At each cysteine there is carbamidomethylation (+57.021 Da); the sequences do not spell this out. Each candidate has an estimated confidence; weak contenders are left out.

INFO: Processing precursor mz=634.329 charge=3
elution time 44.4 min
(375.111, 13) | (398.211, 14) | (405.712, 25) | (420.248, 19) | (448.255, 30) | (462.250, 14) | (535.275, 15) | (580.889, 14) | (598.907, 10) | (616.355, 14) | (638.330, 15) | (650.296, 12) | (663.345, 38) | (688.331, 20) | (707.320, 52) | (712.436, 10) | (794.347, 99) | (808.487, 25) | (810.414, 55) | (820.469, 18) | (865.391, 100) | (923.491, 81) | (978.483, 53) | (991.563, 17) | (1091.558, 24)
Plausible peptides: {"DPSILHFLLASGDDVSSK": 0.99}
Formula: C84H133N21O29; Observed mass: 1899.965 Da; Order not shown by the fragments: D1-H6, V15-K18
Identified fragments:
y(4) 420.25
y(5) 535.28
y(6) 650.30
y(7) 707.32
y(8) 794.35
y(9) 865.39
y(10) 978.48
y(11) 1091.56
b(6) 663.35
b(7) 810.41
b(7) 2+ 405.71
b(8) 923.49
b(8) 2+ 462.25

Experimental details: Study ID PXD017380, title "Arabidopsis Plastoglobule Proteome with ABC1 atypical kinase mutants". Sample from Arabidopsis thaliana. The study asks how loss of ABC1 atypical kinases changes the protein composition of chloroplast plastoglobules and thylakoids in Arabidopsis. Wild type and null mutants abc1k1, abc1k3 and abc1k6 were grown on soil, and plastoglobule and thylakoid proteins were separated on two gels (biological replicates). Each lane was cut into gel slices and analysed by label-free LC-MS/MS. The sample: strain: Col-0; time: 2.5 weeks growth; medium: soil, 16 hour photoperiod. Digestion of the proteins employed trypsin. The instrument used was Q Exactive.